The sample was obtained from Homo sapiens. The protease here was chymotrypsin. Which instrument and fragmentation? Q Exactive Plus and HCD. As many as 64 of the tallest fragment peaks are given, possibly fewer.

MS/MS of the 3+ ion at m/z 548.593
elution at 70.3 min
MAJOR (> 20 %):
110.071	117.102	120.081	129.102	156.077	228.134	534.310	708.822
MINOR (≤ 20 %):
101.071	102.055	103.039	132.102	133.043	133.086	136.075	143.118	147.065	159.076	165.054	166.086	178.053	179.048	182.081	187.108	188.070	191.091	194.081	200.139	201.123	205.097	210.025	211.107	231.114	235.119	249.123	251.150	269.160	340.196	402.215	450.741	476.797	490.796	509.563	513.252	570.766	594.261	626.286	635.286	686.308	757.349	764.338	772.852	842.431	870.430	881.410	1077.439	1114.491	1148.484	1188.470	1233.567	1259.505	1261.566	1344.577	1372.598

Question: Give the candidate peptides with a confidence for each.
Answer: VQFEDVRDAEDALH
Conf.: confident, 99%

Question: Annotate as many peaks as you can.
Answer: y1 at 156.077, y2 at 269.160, y3 at 340.196, y9(2+) at 513.252, y10(2+) at 570.766, y11(2+) at 635.286, y12(2+) at 708.822, y13(2+) at 772.852, b2 at 228.134, y2-H2O at 251.150, y11-H2O(2+) at 626.286, y13-NH3(2+) at 764.338, b2-NH3 at 211.107, a2 at 200.139, imm Q at 101.071, imm E at 102.055, imm H at 110.071, imm F at 120.081

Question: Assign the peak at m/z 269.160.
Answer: m/z 269.160: y2, the last 2 residues (LH), charge 1+.